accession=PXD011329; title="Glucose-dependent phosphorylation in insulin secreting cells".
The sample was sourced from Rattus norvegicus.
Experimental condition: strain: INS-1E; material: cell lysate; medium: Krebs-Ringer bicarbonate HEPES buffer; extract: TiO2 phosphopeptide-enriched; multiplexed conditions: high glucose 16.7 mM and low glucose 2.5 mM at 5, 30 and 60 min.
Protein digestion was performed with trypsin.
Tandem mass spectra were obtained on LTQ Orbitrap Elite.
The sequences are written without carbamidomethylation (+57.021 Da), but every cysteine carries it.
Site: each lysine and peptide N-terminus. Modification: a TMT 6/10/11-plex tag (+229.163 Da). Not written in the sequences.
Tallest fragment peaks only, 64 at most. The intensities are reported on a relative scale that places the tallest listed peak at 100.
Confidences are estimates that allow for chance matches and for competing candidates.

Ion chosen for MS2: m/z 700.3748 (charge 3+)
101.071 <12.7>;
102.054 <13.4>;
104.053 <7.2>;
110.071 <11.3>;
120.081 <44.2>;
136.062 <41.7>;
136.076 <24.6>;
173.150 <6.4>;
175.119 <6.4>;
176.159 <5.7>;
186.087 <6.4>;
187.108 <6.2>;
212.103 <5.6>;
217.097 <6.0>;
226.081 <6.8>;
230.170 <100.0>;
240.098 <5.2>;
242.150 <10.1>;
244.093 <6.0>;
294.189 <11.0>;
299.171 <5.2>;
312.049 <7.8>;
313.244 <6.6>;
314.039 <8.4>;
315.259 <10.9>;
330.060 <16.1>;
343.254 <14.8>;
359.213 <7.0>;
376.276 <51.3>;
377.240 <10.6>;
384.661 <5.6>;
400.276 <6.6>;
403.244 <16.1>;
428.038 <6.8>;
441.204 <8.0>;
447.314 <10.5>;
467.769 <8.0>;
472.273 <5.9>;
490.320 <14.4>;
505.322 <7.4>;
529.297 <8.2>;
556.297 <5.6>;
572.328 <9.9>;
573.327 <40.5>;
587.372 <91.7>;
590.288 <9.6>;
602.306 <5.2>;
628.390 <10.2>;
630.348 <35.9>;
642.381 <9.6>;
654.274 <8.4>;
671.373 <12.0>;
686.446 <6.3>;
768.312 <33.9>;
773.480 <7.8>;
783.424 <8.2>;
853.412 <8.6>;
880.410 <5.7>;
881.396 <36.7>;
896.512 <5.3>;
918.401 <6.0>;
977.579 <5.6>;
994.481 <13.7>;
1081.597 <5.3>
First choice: S(ph)QENILQGFSVPNK
Match probability: 99%
Modifications: phosphorylation on S1 | Calculated monoisotopic mass: 2098.0866 Da | Mass error: +7.6 ppm | Cleavages seen: 9 of 13 | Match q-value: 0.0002 | Source protein: Leucine zipper protein 1 (Luzp1, Q9ESV1) | Location: 612-625 | Neutral mass: 2098.103 Da | Stretches of unproven order: S1-E3, Q7-F9
Identified fragments: y(1) 376.276; y(2) 490.320; y(3) 587.372; y(3)^2 294.189; y(4) 686.446; y(5) 773.480; b(3) 654.274; b(4) 768.312; b(5) 881.396; b(6) 994.481; b(3)-98 556.297; b(5)-98 783.424; b(6)-98 896.512; internal-LQG 299.171; imm Q 101.071; imm E 102.054; imm F 120.081; cleaved tag 230.170